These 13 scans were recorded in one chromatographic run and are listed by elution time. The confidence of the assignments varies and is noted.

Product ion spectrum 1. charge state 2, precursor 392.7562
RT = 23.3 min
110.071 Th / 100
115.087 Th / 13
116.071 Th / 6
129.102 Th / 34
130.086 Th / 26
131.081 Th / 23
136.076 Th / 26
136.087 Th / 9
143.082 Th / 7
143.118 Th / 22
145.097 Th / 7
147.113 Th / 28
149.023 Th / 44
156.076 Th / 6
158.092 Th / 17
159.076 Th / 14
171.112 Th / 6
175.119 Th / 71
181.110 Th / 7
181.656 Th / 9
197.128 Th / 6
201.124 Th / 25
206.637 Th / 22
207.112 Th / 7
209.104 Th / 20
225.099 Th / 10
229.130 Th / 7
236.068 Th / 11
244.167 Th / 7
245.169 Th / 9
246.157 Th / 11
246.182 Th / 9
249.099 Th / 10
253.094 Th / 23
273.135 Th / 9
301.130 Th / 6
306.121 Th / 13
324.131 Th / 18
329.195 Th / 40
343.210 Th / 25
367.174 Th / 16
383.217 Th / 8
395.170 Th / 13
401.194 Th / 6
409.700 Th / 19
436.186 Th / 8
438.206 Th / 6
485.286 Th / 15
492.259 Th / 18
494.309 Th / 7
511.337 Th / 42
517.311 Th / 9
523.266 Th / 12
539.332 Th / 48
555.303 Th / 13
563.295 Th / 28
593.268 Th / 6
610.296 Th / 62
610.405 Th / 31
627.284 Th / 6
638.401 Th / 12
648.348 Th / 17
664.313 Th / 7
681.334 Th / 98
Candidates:
1. RVSPVVK: 0.85
Mods: none | Theoretical neutral mass: 783.4967 Da | Intensity explained: 20% | Cleavages seen: 3 of 6 | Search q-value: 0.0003 | Source protein: ESX-1 secretion system protein EccD1 (eccD1, P9WNQ7) | Neutral mass: 783.498 Da
Assigned peaks: y1-H2O+ at 129.102, y1-NH3+ at 130.086, y1+ at 147.113, y2+ at 246.182, b3+ at 343.210, a5+ at 511.337, b5+ at 539.332, a6+ at 610.405, b6+ at 638.401

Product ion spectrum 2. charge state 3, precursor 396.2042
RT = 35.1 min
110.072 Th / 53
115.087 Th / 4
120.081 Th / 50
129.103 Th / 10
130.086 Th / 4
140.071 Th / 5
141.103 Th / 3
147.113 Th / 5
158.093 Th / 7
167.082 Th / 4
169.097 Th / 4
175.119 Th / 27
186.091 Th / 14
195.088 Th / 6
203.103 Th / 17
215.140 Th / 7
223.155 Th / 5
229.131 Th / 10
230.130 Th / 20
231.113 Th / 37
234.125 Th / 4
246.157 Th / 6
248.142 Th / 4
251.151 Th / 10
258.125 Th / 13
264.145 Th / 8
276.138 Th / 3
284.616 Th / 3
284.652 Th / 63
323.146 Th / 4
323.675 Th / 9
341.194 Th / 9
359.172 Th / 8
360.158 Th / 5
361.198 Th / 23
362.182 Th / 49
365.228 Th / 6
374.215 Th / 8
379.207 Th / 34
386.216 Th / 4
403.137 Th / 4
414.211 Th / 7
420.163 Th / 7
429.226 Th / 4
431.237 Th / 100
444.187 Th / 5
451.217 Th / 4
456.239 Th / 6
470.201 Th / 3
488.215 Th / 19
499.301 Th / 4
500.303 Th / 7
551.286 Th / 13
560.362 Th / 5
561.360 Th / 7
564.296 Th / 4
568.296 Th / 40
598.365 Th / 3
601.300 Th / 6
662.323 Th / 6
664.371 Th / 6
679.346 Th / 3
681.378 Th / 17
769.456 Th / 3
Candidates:
1. QFTELHGQAR: 0.99
Mods: none | Theoretical neutral mass: 1185.5891 Da | Intensity explained: 57% | Cleavages seen: 7 of 9 | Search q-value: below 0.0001 | Source protein: Possible transcriptional regulatory protein (Rv0348, O06299) | Neutral mass: 1185.591 Da
Assigned peaks: Imm-H at 110.072, Imm-F at 120.081, y1-NH3+ at 158.093, y1+ at 175.119, internal HG at 195.088, internal LH-CO at 223.155, y2-NH3+ at 229.131, y2+ at 246.157, a2+ at 248.142, internal LH at 251.151, b2-H2O+ at 258.125, b2+ at 276.138, y5++ at 284.652, internal HGQ at 323.146, y6++ at 341.194, b3-H2O+ at 359.172, b3-NH3+ at 360.158, y3+ at 374.215, y4-NH3+ at 414.211, y4+ at 431.237, y8++ at 456.239, b4-H2O+ at 488.215, y5+ at 568.296, b5-H2O+ at 601.300, y6+ at 681.378

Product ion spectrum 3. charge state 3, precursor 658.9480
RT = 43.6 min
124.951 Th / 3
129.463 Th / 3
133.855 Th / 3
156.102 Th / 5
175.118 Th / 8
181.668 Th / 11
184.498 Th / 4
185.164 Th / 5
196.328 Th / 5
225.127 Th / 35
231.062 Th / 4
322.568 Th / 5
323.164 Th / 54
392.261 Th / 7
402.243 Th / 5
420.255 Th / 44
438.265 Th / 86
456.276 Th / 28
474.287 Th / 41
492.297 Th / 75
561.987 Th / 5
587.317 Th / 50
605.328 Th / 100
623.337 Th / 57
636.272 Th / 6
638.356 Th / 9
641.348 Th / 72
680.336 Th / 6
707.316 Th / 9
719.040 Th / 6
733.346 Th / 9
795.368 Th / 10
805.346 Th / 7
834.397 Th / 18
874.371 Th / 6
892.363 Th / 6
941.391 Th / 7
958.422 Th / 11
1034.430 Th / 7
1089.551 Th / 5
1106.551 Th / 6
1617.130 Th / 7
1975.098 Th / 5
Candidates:
1. RFAADDESAASM[+15.9949]ATEAC[+57.0215]R: 0.90
Mods: oxidation on M12 and carbamidomethylation on C17 | Theoretical neutral mass: 1973.8207 Da | Intensity explained: 6% | Cleavages seen: 6 of 17 | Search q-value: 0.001 | Source protein: Mycobacterial beta-ketoacyl-[acyl-carrier-protein] synthase III (fabH, P9WNG3) | Neutral mass: 1973.822 Da
Assigned peaks: y1+ at 175.118, y5+ at 636.272, y6+ at 707.316, b7+ at 805.346, b8-H2O+ at 874.371, b8+ at 892.363, y8+ at 941.391

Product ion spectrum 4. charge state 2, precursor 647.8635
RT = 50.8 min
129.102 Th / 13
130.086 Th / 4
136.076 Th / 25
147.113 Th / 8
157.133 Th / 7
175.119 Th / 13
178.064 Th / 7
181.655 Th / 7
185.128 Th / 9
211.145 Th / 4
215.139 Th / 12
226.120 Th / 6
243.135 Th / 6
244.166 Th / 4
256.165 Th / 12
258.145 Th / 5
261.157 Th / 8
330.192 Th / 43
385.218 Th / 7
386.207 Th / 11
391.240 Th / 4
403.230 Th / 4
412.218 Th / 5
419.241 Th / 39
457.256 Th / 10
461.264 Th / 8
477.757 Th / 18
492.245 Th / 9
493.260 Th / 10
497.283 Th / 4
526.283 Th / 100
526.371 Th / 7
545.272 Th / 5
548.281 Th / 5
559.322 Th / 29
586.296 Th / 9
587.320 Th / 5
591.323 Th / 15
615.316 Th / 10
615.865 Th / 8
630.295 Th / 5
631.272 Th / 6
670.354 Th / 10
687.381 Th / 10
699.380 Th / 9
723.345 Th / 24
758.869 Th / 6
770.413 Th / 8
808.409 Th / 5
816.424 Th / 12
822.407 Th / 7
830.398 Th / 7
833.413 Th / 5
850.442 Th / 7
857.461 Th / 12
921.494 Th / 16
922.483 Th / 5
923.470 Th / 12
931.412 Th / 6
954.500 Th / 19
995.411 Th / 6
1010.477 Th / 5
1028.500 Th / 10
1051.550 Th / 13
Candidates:
1. IPVHM[+15.9949]VEVINK: 0.90
Mods: oxidation on M5 | Theoretical neutral mass: 1293.7115 Da | Intensity explained: 18% | Cleavages seen: 7 of 10 | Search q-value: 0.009 | Source protein: RNA polymerase sigma factor SigA (sigA, P9WGI1) | Neutral mass: 1293.712 Da
Assigned peaks: y1-H2O+ at 129.102, y1-NH3+ at 130.086, y1+ at 147.113, b2+ at 211.145, y2+ at 261.157, y8-CH4SO++ at 461.264, y8++ at 493.260, y10-CH4SO++ at 559.322, y10++ at 591.323, p-CH4SO++ at 615.865, b7+ at 822.407, b8+ at 921.494
Apparently also in the isolation window: EIPPSAIEANPR, 2+, precursor 647.34. Ions: y1+ at 175.119, b2+ at 243.135, y4+ at 457.256, y5+ at 586.296, y6+ at 699.380, y7+ at 770.413, y9+ at 954.500, y10+ at 1051.550

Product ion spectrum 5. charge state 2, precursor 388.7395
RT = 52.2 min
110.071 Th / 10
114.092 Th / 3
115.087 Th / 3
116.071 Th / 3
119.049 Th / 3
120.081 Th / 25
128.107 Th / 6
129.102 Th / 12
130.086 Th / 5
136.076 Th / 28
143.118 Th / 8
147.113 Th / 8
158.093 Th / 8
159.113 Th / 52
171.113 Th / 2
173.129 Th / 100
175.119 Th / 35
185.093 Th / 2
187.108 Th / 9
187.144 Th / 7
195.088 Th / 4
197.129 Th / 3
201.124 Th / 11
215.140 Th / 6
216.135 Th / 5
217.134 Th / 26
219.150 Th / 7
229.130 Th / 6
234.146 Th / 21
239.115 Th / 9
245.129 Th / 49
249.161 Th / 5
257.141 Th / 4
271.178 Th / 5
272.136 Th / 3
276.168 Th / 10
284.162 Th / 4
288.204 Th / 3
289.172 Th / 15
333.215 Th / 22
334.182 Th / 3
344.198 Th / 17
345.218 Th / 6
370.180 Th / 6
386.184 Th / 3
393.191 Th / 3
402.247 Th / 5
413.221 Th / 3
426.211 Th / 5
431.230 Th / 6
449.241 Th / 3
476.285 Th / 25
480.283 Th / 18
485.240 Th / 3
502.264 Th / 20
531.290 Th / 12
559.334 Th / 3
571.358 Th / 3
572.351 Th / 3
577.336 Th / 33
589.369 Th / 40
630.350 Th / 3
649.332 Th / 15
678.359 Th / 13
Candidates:
1. LAM[+15.9949]VKAK: 0.60
Neutral mass: 775.464 Da
Assigned peaks: y1-H2O+ at 129.102, y1-NH3+ at 130.086, y1+ at 147.113, y2-NH3+ at 201.124, b4-H2O+ at 413.221, b4+ at 431.230, b5+ at 559.334

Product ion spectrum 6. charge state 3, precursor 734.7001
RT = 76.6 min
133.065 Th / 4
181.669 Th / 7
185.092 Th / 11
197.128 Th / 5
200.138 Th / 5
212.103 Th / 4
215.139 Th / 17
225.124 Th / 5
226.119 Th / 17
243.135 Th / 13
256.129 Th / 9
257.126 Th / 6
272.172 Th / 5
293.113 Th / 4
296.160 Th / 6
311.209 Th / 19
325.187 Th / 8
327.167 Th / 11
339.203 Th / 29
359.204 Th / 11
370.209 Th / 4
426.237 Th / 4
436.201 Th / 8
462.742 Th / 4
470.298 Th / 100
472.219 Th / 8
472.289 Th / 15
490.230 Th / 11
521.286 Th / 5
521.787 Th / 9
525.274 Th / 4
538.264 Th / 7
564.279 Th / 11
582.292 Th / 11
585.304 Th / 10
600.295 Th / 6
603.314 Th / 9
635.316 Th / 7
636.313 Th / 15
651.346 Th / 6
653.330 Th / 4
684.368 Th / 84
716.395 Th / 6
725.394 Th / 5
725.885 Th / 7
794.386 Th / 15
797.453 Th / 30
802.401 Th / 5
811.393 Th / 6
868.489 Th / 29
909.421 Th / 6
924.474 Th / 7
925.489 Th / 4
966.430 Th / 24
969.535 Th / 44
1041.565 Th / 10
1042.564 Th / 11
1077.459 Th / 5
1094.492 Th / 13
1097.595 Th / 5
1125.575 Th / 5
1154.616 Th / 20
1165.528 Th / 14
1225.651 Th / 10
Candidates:
1. TTAPSAAPNILAQGDGTSITC[+57.0215]R: 0.90
Mods: carbamidomethylation on C21 | Theoretical neutral mass: 2201.0746 Da | Intensity explained: 18% | Cleavages seen: 10 of 21 | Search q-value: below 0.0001 | Source protein: Siderophore export accessory protein MmpS5 (mmpS5, P9WJS7) | Neutral mass: 2201.078 Da
Assigned peaks: b2-H2O+ at 185.092, b3-H2O+ at 256.129, y3+ at 436.201, b7-H2O+ at 582.292, b7+ at 600.295, y5+ at 636.313, y7+ at 794.386, b9+ at 811.393, y8+ at 909.421, b10+ at 924.474, y9+ at 966.430, y10-NH3+ at 1077.459, y10+ at 1094.492, y11+ at 1165.528
Apparently also in the isolation window: ELAGQTALPDISPR, 2+, precursor 734.39. Ions: b2+ at 243.135, y2+ at 272.172, y3+ at 359.204, y4+ at 472.289, y6+ at 684.368, y7+ at 797.453, y8+ at 868.489, y9+ at 969.535, y10+ at 1097.595, y11+ at 1154.616, y12+ at 1225.651

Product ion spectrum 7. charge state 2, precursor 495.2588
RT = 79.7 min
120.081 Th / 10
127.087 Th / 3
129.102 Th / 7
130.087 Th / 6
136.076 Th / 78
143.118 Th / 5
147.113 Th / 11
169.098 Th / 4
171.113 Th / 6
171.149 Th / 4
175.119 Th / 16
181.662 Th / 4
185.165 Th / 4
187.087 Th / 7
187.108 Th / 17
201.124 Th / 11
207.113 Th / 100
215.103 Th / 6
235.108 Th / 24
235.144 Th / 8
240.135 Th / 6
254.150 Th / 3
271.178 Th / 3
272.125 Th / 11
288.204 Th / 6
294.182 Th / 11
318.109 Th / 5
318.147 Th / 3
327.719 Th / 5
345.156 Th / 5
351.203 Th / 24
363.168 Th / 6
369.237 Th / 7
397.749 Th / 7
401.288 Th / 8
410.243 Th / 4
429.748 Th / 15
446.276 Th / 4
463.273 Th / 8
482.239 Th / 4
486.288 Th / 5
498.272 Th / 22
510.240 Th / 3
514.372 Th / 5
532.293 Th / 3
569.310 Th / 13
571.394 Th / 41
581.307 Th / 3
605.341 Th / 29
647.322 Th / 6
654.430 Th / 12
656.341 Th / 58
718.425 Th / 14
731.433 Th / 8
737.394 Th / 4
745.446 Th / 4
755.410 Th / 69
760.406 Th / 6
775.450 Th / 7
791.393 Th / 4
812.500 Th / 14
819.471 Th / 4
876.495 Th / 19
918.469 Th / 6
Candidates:
1. AYVSAFGFK: 0.99
Mods: none | Theoretical neutral mass: 988.5018 Da | Intensity explained: 56% | Cleavages seen: 8 of 8 | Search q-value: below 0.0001 | Source protein: Energy-dependent translational throttle protein EttA (ettA, P9WQK3) | Neutral mass: 988.503 Da
Assigned peaks: Imm-F at 120.081, y1-H2O+ at 129.102, y1-NH3+ at 130.087, Imm-Y at 136.076, y1+ at 147.113, internal VS-H2O at 169.098, internal VS at 187.108, a2+ at 207.113, b2+ at 235.108, y2+ at 294.182, y3+ at 351.203, internal SAFG at 363.168, y4+ at 498.272, y5+ at 569.310, y6+ at 656.341, y7-H2O+ at 737.394, y7+ at 755.410, y8+ at 918.469
Apparently also in the isolation window: LGTM[+15.9949]GLILR, 2+, precursor 495.29. Ions: b2+ at 171.113, y1+ at 175.119, y2+ at 288.204, y3+ at 401.288, y4+ at 514.372, y5+ at 571.394, y6+ at 718.425, y8+ at 876.495

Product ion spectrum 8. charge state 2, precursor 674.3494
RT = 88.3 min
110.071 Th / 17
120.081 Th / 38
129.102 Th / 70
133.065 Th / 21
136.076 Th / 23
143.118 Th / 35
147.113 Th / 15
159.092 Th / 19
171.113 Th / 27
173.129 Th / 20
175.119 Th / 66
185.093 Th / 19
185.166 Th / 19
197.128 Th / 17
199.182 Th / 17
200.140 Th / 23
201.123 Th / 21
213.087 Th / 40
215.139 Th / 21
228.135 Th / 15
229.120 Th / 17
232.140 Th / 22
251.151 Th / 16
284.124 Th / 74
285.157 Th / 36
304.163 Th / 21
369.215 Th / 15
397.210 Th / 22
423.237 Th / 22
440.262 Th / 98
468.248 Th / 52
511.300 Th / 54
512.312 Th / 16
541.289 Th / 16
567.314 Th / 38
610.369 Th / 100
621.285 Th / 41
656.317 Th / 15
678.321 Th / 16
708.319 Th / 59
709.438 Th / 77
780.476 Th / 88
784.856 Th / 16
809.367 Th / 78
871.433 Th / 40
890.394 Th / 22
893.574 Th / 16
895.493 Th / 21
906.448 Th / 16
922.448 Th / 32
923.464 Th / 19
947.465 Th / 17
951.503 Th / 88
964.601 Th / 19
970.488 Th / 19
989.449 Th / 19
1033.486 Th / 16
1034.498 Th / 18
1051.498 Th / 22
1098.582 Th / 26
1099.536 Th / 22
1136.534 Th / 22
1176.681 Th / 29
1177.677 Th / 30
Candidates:
1. SLLDAAVGDYPAR: 0.90
Mods: none | Theoretical neutral mass: 1346.6830 Da | Intensity explained: 8% | Cleavages seen: 4 of 12 | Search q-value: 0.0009 | Source protein: Phosphoribosylglycinamide formyltransferase (purN, P9WHM5) | Neutral mass: 1346.684 Da
Assigned peaks: Imm-Y at 136.076, a2+ at 173.129, y1+ at 175.119, b2+ at 201.123, y6+ at 678.321, y10+ at 1034.498
Apparently also in the isolation window: AVPDALAVVAPPAR, 2+, precursor 673.89. Ions: b2+ at 171.113, y4+ at 440.262, y5+ at 511.300, b6+ at 567.314, y6+ at 610.369, y7+ at 709.438, y8+ at 780.476, y12+ at 1176.681

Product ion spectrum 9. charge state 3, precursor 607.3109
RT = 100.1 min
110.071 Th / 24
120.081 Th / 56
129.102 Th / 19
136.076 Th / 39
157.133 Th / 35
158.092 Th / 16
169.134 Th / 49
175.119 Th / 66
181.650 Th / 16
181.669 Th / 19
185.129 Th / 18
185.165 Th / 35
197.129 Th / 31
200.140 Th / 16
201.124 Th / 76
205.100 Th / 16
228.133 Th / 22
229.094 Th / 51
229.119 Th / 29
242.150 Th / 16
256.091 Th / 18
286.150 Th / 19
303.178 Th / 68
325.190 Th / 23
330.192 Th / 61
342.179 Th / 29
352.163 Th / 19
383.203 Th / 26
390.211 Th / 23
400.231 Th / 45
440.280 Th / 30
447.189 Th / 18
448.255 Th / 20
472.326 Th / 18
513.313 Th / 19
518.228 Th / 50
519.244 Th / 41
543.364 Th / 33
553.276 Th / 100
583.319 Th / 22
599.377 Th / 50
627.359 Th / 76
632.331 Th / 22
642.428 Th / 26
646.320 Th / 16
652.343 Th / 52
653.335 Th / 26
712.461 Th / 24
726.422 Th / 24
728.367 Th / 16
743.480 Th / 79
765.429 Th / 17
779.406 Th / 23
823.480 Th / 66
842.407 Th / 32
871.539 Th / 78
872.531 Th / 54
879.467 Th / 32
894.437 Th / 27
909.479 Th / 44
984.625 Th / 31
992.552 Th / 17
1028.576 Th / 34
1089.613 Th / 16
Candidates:
1. GTDIVLGGNVDFLTDQR: 0.90
Mods: none | Theoretical neutral mass: 1818.9112 Da | Intensity explained: 19% | Cleavages seen: 6 of 16 | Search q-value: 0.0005 | Source protein: Protein translocase subunit SecA 1 (secA1, P9WGP5) | Neutral mass: 1818.911 Da
Assigned peaks: Imm-F at 120.081, y1-NH3+ at 158.092, y1+ at 175.119, b3-H2O+ at 256.091, y2-NH3+ at 286.150, y2+ at 303.178, y6++ at 390.211, y4+ at 519.244, y5+ at 632.331, y6+ at 779.406, y7+ at 894.437, b10-NH3+ at 909.479

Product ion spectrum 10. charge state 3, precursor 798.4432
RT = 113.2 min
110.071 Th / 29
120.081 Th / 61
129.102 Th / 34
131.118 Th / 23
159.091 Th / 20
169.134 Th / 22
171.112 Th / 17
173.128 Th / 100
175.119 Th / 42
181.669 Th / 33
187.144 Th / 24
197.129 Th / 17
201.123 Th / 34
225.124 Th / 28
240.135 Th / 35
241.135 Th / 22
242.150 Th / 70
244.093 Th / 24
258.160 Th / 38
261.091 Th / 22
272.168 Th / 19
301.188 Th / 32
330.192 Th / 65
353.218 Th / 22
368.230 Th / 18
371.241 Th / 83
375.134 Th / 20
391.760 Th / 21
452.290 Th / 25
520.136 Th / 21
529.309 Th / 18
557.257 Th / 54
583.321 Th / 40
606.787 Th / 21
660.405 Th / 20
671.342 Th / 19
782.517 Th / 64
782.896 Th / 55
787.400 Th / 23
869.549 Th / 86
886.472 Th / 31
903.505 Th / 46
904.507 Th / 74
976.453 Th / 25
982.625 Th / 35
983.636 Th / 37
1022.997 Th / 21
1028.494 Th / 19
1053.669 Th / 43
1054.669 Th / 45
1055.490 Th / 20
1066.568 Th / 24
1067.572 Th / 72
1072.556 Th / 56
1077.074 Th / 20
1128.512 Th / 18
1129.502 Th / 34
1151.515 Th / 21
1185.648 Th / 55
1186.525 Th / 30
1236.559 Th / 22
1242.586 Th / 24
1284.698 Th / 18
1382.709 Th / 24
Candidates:
1. LQC[+57.0215]DDEKPAAIVAISPLLQLAK: 0.90
Mods: carbamidomethylation on C3 | Theoretical neutral mass: 2392.3036 Da | Intensity explained: 32% | Cleavages seen: 6 of 21 | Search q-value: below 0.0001 | Source protein: Carboxylesterase/phospholipase LipF (lipF, O06350) | Neutral mass: 2392.308 Da
Assigned peaks: y1-H2O+ at 129.102, y2-NH3+ at 201.123, b2-NH3+ at 225.124, internal PAA at 240.135, b2+ at 242.150, internal PAAI at 353.218, internal KPAA at 368.230, y7++ at 391.760, internal PLLQ at 452.290, internal C[+57.0215]DDE at 520.136, y7+ at 782.517, y8+ at 869.549, y9+ at 982.625, y9+ 13C at 983.636, y10+ at 1053.669, y10+ 13C at 1054.669, y20-H2O++ at 1067.572, b10+ at 1128.512

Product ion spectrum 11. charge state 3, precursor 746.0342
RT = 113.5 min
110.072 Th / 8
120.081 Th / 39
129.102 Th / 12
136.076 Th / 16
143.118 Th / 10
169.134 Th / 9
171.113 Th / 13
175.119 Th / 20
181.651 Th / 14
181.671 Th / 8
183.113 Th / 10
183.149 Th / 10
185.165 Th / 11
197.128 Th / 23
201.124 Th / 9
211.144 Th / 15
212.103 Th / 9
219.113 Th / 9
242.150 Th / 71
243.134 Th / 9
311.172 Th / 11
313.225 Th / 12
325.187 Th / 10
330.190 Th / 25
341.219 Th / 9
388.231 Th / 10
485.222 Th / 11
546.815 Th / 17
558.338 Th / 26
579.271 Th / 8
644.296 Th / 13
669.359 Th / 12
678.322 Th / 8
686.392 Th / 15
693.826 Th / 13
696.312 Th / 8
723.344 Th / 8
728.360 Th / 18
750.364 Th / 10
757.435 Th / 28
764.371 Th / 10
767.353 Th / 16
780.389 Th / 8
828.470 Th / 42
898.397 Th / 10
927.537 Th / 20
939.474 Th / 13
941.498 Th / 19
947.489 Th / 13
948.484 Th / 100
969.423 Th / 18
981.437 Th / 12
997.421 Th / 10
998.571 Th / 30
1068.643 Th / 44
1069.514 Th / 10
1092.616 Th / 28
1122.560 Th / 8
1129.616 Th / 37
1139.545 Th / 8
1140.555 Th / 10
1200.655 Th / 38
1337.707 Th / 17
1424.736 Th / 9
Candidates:
1. LGLEPGMTLLDVGC[+57.0215]GWGSVM[+15.9949]K: 0.45
2. LGLEPGM[+15.9949]TLLDVGC[+57.0215]GWGSVMK: 0.15
Positional isomers that this scan does not fully resolve.
Neutral mass: 2235.081 Da
Assigned peaks (best match): y1-H2O+ at 129.102, a2+ at 143.118, b2+ at 171.113, y6+ at 723.344, y9+ at 997.421
Apparently also in the isolation window: GALVPTSWSHAMAVAAQGLAAAR, 3+, precursor 746.06. Ions: y1+ at 175.119, b3+ at 242.150, b4+ at 341.219, y4+ at 388.231, y6+ at 558.338, y7+ at 686.392, y8+ at 757.435, y9+ at 828.470, y10+ at 927.537, y11+ at 998.571, y12+ at 1129.616, y13+ at 1200.655, y14+ at 1337.707, y15+ at 1424.736

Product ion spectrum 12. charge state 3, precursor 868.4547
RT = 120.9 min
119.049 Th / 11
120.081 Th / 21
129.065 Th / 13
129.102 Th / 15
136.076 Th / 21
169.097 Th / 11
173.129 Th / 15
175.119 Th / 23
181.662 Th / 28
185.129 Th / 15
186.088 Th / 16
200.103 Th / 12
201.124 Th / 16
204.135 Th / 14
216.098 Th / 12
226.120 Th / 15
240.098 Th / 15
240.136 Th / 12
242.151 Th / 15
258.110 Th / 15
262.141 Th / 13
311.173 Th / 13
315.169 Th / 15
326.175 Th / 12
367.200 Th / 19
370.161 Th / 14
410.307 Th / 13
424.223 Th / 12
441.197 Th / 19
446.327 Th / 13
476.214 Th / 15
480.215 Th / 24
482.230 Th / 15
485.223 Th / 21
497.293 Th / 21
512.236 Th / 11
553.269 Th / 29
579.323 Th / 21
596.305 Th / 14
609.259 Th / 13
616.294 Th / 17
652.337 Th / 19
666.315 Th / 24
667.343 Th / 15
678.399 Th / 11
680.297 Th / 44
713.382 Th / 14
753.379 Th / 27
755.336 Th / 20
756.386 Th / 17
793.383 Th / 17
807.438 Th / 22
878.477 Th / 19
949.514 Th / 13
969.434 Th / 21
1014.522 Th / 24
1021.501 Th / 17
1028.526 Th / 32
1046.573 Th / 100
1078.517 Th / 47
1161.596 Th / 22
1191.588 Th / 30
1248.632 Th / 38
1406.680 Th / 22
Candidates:
1. MGISAATVAALGQALSDPAAEVAVYAR: 0.90
Mods: none | Theoretical neutral mass: 2602.3425 Da | Intensity explained: 29% | Cleavages seen: 9 of 26 | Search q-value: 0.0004 | Source protein: ESX-5 secretion-associated protein EspG5 (espG5, O53943) | Neutral mass: 2602.342 Da
Assigned peaks: Imm-Y at 136.076, y1+ at 175.119, internal PAA at 240.136, internal VAA at 242.151, y5+ at 579.323, y12-NH3++ at 616.294, y6+ at 678.399, y7+ at 807.438, y8+ at 878.477, y9+ at 949.514, y21-NH3++ at 1028.526, y10+ at 1046.573, y11+ at 1161.596, y12+ at 1248.632

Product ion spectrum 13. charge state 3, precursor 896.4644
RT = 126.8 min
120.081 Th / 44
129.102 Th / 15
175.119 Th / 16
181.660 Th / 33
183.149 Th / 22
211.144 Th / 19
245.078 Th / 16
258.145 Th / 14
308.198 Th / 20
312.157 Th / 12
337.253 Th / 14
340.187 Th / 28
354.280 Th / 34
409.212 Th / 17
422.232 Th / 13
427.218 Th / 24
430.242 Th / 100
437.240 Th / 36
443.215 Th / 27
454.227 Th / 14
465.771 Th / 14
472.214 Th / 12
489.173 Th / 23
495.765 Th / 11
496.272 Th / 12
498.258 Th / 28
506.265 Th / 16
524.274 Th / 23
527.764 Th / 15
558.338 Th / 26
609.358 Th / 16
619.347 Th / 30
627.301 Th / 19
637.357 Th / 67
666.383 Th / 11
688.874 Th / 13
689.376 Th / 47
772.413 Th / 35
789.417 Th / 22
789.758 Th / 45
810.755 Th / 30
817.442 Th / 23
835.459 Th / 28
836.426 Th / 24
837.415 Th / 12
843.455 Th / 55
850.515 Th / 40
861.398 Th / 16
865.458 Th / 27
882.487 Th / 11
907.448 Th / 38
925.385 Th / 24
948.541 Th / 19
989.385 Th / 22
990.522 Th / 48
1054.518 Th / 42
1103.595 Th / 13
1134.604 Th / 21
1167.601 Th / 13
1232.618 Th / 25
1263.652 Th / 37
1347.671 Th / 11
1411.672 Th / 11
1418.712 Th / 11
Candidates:
1. SGLPPLESIPTLADEIFAM[+15.9949]MKPSAR: 0.85
Mods: oxidation on M19 | Theoretical neutral mass: 2686.3710 Da | Intensity explained: 55% | Cleavages seen: 9 of 24 | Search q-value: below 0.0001 | Source protein: Thioesterase TesA (tesA, P9WQD5) | Neutral mass: 2686.371 Da
Assigned peaks: Imm-F at 120.081, y1+ at 175.119, b3+ at 258.145, internal LPP at 308.198, internal PLE at 340.187, y8-CH4SO++ at 422.232, internal PLES at 427.218, y4+ at 430.242, internal PPLE at 437.240, y8++ at 454.227, y9-CH4SO++ at 495.765, internal PTLAD at 498.258, internal PPLES at 524.274, y9++ at 527.764, y5+ at 558.338, internal PTLADE at 627.301, internal PPLESI at 637.357, y6+ at 689.376, y7-CH4SO+ at 772.413, y22+++ at 810.755, y8-CH4SO+ at 843.455, y8+ at 907.448, y9-CH4SO+ at 990.522, y9+ at 1054.518, y10+ at 1167.601, y23-NH3++ at 1263.652, y12-CH4SO+ at 1347.671, y12+ at 1411.672, y13-CH4SO+ at 1418.712

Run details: The sample is from Mycobacterium tuberculosis H37Rv. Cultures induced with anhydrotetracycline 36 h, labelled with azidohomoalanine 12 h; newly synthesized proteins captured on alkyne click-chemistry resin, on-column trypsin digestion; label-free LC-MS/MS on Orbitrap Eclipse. Proteins were digested with trypsin. Analysis was carried out on Orbitrap Eclipse.